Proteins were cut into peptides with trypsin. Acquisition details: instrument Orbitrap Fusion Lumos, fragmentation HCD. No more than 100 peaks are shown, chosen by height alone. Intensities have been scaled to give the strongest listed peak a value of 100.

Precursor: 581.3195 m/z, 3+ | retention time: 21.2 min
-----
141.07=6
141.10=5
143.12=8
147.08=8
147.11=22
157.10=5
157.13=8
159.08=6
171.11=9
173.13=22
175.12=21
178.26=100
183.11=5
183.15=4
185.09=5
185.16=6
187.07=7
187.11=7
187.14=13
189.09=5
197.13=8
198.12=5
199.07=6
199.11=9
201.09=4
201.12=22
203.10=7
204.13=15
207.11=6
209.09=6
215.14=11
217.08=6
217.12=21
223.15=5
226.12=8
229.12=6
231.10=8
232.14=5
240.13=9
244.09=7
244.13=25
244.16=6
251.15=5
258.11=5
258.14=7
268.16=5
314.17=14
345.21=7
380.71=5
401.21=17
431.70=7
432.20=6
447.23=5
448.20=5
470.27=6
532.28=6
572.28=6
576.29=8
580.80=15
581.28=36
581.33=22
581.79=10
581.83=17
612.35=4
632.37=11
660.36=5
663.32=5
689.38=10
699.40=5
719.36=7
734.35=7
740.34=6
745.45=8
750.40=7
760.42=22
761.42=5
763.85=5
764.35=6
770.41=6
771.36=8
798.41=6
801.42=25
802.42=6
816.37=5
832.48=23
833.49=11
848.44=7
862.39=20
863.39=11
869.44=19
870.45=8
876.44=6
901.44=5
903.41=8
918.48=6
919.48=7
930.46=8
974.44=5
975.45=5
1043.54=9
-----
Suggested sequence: no confident match
Precursor neutral mass: 1740.937 Da